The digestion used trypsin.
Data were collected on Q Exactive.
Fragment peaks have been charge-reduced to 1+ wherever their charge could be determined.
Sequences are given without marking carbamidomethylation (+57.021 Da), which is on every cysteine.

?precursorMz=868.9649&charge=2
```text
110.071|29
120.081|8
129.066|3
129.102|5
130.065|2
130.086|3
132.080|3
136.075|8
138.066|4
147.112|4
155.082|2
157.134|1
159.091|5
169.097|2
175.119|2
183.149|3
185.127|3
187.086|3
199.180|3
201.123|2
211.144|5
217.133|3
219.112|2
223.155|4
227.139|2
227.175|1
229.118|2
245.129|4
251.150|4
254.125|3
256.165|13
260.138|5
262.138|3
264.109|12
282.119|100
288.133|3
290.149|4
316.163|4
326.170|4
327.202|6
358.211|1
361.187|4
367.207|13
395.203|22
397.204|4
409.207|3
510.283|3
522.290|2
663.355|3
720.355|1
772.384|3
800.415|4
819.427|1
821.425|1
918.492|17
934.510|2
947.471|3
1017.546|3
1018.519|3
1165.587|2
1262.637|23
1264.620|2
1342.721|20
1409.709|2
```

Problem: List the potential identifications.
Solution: SGHIPLDVPGLEIFDK
Estimated confidence: almost certain

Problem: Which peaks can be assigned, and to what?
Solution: 110.071 imm(H); 120.081 imm(F); 129.102 y_1-H2O; 130.086 y_1-NH3; 147.112 y_1; 155.082 int. PG; 183.149 int. IP-CO; 201.123 int. LD-CO; 211.144 int. IP; 223.155 int. HI-CO; 229.118 int. LD; 251.150 int. HI; 254.125 a_3; 262.138 y_2; 264.109 b_3-H2O; 282.119 b_3; 326.170 int. PLD; 367.207 a_4; 395.203 b_4; 397.204 int. PGLE; 409.207 y_3; 522.290 y_4; 663.355 y_12-NH3++; 720.355 b_7; 819.427 b_8; 821.425 y_7; 918.492 y_8; 1017.546 y_9; 1342.721 y_12

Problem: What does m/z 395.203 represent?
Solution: Identity of m/z 395.203: b_4 - the first 4 residues (SGHI), charge 1+.

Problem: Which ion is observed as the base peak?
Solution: That's b_3 at m/z 282.119, in other words the first 3 residues (SGH), charge 1+.

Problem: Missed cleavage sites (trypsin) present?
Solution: No, none.